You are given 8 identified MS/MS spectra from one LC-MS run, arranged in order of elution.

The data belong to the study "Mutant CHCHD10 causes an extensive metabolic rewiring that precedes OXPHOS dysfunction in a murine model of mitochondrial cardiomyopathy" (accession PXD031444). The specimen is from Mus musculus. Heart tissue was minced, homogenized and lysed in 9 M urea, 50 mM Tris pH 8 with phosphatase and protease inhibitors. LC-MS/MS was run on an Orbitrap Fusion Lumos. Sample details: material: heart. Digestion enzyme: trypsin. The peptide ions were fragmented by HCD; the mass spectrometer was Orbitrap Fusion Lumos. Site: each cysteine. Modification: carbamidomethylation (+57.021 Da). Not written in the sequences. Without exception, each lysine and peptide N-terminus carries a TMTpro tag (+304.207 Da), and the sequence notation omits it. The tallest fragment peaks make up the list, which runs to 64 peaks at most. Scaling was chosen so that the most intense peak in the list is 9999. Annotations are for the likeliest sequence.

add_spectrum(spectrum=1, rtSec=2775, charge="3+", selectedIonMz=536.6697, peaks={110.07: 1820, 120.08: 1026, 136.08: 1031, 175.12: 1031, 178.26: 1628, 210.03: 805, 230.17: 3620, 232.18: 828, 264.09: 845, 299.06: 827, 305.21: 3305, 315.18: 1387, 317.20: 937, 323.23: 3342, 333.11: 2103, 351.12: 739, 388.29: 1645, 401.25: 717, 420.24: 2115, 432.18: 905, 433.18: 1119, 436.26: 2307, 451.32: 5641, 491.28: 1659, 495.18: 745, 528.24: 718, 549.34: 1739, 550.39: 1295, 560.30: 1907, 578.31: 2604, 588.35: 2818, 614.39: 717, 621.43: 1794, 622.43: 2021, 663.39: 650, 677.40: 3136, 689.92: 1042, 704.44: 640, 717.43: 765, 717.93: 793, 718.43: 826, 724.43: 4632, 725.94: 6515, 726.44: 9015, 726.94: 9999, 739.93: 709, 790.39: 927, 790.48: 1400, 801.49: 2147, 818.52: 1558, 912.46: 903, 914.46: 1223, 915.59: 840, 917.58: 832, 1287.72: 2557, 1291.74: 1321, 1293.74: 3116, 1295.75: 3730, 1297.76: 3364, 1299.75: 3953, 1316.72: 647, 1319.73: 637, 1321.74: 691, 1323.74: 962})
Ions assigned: y1 at 451.32, y4 at 818.52, b1 at 436.26, b2 at 549.34, b3 at 677.40, b4 at 790.48, y3-NH3 at 704.44, y4-NH3 at 801.49, y4-NH3++ at 401.25, cleaved tag at 305.21
Top hit: MLQIPNRK
Certainty: near certain
Other possibilities: n/a
Formula: C59[13C]14H128N16[15N]4O17S; Mass error: +2.1 ppm; Cleavages seen: 5 of 7; Stretches of unproven order: P5-R7

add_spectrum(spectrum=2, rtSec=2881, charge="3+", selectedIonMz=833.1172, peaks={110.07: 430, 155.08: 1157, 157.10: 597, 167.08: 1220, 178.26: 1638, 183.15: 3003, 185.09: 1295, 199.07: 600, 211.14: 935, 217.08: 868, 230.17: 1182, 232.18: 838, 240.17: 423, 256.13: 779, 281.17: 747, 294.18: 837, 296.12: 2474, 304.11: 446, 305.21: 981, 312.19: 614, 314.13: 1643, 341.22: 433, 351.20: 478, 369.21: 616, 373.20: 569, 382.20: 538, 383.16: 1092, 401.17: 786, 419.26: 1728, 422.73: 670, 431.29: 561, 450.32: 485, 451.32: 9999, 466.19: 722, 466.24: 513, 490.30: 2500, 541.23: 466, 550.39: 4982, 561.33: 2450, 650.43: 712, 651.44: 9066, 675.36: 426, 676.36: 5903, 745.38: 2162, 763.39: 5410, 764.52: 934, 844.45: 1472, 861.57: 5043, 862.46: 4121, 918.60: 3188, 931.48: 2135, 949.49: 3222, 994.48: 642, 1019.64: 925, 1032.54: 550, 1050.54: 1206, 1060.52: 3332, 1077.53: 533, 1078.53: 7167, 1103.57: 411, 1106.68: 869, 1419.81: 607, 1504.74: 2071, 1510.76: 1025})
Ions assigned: y1 at 451.32, y2 at 550.39, y3 at 651.44, y4 at 764.52, y5 at 861.57, y5++ at 431.29, y6 at 918.60, y7 at 1019.64, y8 at 1106.68, y11 at 1419.81, b1 at 419.26, b2 at 490.30, b3 at 561.33, b4 at 676.36, b5 at 763.39, b6 at 862.46, b7 at 949.49, b8 at 1078.53, b5-H2O at 745.38, b6-H2O at 844.45, b7-H2O at 931.48, b8-H2O at 1060.52, a8 at 1050.54, int. GP at 155.08, int. PS-CO at 157.10, int. PS-H2O at 167.08, int. PI-CO at 183.15, int. PS at 185.09, int. SE-H2O at 199.07, int. PI at 211.14, int. SE at 217.08, int. TGP at 256.13, int. PIT-H2O at 294.18, int. SEP-H2O at 296.12, int. SES at 304.11, int. PIT at 312.19, int. SEP at 314.13, int. TGPI at 369.21, int. SEPS at 401.17, cleaved tag at 305.21
Top hit: NAADSVSEPSESTGPITVK
Certainty: near certain
Other possibilities: n/a
Formula: C94[13C]14H179N23[15N]4O39; Mass error: +3.7 ppm; Cleavages seen: 16 of 18; Stretches of unproven order: P9-E11

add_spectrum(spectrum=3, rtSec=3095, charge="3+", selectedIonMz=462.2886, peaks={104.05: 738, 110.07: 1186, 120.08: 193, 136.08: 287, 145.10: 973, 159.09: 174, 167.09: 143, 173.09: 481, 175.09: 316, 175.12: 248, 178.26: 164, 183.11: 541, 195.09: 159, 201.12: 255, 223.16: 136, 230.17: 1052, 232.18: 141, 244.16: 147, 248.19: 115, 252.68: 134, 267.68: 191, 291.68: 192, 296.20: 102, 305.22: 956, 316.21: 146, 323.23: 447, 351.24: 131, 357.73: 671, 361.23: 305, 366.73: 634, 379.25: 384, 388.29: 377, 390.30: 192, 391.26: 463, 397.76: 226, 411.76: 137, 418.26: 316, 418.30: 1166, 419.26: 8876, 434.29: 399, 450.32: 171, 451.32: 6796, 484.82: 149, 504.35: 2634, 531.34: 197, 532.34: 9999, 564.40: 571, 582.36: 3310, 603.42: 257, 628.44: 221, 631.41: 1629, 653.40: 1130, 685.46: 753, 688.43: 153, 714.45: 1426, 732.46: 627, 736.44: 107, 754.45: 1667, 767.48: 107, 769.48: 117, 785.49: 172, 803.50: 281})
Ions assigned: y1 at 451.32, y2 at 582.36, y2++ at 291.68, y3 at 653.40, y4 at 754.45, b1 at 419.26, b2 at 532.34, b3 at 631.41, b4 at 732.46, b5 at 803.50, y4-H2O at 736.44, y5-H2O++ at 418.26, b4-H2O at 714.45, b5-H2O at 785.49, a1 at 391.26, a2 at 504.35, a3 at 603.42, int. TA-CO at 145.10, int. TA at 173.09, int. VT-H2O at 183.11, int. VT at 201.12, immonium M at 104.05, cleaved tag at 305.22
Top hit: NIVTAMK
Certainty: near certain
Other possibilities: n/a
Formula: C49[13C]14H111N11[15N]4O16S; Mass error: +2.5 ppm; Cleavages seen: 6 of 6; Stretches of unproven order: none

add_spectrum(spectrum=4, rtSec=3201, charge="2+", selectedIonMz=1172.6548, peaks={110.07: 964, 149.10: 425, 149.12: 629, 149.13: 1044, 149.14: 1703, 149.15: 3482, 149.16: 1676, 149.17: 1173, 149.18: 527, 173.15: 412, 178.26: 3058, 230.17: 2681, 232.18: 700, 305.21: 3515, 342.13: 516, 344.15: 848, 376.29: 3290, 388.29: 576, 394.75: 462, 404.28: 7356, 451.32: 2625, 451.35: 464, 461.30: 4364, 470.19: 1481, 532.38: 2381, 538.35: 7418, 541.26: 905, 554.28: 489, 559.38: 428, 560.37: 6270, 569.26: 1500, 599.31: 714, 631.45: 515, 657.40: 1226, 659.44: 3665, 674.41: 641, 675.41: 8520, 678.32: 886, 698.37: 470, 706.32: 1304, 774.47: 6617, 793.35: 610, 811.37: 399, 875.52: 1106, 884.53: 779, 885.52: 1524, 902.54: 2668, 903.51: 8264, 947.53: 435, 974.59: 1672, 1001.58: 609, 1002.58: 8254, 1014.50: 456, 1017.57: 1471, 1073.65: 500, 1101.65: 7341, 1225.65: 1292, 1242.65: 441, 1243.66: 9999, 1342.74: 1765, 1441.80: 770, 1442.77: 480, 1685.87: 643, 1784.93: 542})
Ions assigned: y1 at 451.32, y2 at 538.35, y3 at 675.41, y5 at 902.54, y6 at 1017.57, y8 at 1243.66, y9 at 1342.74, y10 at 1441.80, y12 at 1685.87, y13 at 1784.93, b1 at 404.28, b2 at 461.30, b3 at 560.37, b4 at 659.44, b5 at 774.47, b6 at 903.51, b7 at 1002.58, b8 at 1101.65, b11 at 1442.77, y3-H2O at 657.40, y5-H2O at 884.53, y8-H2O at 1225.65, a1 at 376.29, a3 at 532.38, a4 at 631.45, a6 at 875.52, a7 at 974.59, a8 at 1073.65, int. PED at 342.13, int. VDE at 344.15, int. PEDQ at 470.19, int. PEDQV at 569.26, int. PEDQVH at 706.32, immonium H at 110.07, cleaved tag at 305.21
Top hit: VGVVDEVVPEDQVHSK
Certainty: near certain
Other possibilities: n/a
Formula: C91[13C]14H172N22[15N]4O33; Mass error: +0.8 ppm; Cleavages seen: 13 of 15; Stretches of unproven order: P9-E10, Q12-V13

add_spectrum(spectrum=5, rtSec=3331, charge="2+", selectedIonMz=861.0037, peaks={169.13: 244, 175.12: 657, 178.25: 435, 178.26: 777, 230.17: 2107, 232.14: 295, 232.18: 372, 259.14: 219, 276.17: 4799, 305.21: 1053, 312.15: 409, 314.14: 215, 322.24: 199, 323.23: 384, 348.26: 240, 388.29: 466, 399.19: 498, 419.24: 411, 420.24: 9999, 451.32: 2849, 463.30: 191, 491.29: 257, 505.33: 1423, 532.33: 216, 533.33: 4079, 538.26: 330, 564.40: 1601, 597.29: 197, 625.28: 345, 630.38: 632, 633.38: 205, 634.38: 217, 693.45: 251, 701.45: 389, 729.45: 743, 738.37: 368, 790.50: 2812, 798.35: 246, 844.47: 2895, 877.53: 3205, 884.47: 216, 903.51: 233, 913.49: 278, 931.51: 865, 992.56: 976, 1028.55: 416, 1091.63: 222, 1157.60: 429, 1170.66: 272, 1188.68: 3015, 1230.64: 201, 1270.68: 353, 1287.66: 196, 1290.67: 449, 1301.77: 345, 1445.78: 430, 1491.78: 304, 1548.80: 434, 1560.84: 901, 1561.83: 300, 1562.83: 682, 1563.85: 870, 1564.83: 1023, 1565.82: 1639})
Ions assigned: y1 at 451.32, y2 at 564.40, y3 at 693.45, y4 at 790.50, y5 at 877.53, y6 at 992.56, y7 at 1091.63, y8 at 1188.68, y9 at 1301.77, b1 at 420.24, b2 at 533.33, b3 at 630.38, b4 at 729.45, b5 at 844.47, b6 at 931.51, b7 at 1028.55, b8 at 1157.60, b9 at 1270.68, y8-H2O at 1170.66, b6-H2O at 913.49, a2 at 505.33, a4 at 701.45, a6 at 903.51, int. PVD at 312.15, int. SPE at 314.14, int. PVDS at 399.19, int. PVDSPE at 625.28, cleaved tag at 305.21
Top hit: DIPVDSPELK
Certainty: near certain
Other possibilities: n/a
Formula: C65[13C]14H131N13[15N]4O24; Mass error: +1.4 ppm; Cleavages seen: 9 of 9; Stretches of unproven order: none
Another precursor seems to contribute: WKMEFDTR (2+, m/z 860.97): y1 at 175.12, y2 at 276.17, y4 at 538.26, y6 at 798.35, y7 at 1230.64, b6 at 1445.78

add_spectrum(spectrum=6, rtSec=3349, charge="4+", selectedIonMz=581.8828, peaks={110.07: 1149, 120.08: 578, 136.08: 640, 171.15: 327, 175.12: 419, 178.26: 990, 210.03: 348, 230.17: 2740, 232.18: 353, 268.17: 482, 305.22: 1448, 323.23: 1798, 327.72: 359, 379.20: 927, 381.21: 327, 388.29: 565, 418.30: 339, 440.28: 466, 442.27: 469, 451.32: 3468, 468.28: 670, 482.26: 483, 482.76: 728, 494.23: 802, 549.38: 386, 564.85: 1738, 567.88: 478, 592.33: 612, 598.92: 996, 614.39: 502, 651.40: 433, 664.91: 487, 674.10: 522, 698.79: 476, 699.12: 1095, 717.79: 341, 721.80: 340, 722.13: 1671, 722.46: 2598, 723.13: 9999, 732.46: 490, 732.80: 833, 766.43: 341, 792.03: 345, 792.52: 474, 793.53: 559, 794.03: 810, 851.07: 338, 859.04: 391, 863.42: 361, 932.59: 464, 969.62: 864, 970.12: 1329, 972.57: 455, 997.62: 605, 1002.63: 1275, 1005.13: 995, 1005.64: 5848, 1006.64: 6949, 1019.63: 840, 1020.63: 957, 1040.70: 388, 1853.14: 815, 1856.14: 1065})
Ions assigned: y1 at 451.32, y4++ at 549.38, y5++ at 598.92, b1 at 468.28, b4++ at 564.85, b5++ at 614.39, b6++ at 664.91, a1 at 440.28, immonium Y at 136.08, cleaved tag at 305.22
Top hit: YLKDVTLKK
Certainty: very likely
Other possibilities: n/a
Formula: C84[13C]28H190N16[15N]8O26; Mass error: +1.5 ppm; Cleavages seen: 5 of 8; Stretches of unproven order: L2-D4, L7-K8

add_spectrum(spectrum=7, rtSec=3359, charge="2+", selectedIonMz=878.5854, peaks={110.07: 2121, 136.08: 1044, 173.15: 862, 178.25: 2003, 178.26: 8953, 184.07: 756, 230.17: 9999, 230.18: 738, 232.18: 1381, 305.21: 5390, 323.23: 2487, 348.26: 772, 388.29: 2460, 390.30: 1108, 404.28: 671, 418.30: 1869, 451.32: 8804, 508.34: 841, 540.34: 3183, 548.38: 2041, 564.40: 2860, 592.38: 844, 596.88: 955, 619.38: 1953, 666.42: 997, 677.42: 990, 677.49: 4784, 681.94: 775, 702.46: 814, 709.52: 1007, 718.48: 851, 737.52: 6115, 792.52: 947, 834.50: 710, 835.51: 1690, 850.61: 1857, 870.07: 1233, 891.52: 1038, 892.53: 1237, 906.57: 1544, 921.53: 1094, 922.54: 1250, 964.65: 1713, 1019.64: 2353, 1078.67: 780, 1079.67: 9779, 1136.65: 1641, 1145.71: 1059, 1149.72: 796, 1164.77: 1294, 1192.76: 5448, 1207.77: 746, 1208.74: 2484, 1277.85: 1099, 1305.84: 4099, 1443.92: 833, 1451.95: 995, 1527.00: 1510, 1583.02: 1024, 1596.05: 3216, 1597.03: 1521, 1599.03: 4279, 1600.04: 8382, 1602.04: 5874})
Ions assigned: y1 at 451.32, y2 at 564.40, y3 at 677.49, y4 at 792.52, y5 at 906.57, y6 at 1019.64, b1 at 737.52, b2 at 850.61, b3 at 964.65, b4 at 1079.67, b4++ at 540.34, b5 at 1192.76, b5++ at 596.88, b6 at 1305.84, a1 at 709.52, a6 at 1277.85, parent-NH3++ at 870.07, cleaved tag at 305.21
Top hit: KLNDLIK
Certainty: very likely
Other possibilities: n/a
Formula: C62[13C]21H145N13[15N]6O20; Mass error: +7.0 ppm; Cleavages seen: 6 of 6; Stretches of unproven order: none
Another precursor seems to contribute: LGGSPFGPAGTGK (2+, m/z 877.51): y2 at 508.34, b4 at 619.38, y4 at 666.42, y6 at 834.50, y7 at 891.52

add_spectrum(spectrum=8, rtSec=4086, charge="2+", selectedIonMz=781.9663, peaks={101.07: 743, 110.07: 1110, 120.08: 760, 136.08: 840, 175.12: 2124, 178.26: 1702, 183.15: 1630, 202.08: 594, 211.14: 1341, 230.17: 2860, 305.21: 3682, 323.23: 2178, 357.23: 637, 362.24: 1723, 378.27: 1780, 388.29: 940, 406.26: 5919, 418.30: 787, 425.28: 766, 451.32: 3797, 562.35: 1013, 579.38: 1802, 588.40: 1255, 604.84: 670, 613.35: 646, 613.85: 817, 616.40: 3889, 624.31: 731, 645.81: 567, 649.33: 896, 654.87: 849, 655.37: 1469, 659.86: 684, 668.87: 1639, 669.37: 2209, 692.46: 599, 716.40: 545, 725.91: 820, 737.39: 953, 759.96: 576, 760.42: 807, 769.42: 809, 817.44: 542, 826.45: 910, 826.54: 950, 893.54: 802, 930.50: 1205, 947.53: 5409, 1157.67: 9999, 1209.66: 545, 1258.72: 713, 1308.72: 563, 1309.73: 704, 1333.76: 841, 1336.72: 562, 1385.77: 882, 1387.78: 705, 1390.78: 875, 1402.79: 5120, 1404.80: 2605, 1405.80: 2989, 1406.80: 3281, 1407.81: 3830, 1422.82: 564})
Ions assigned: y1 at 175.12, y5 at 624.31, y6 at 737.39, y8 at 947.53, y10 at 1157.67, b1 at 406.26, b3 at 616.40, b5 at 826.54, y8-NH3 at 930.50, a1 at 378.27, a3 at 588.40, int. PILT at 425.28, int. PILTYQ at 716.40, immonium Q at 101.07, immonium Y at 136.08, cleaved tag at 305.21
Top hit: TPIPILTYQGR
Certainty: near certain
Other possibilities: n/a
Formula: C66[13C]7H120N16[15N]2O19; Mass error: +1.8 ppm; Cleavages seen: 5 of 10; Stretches of unproven order: P2-I3, P4-I5, T7-G10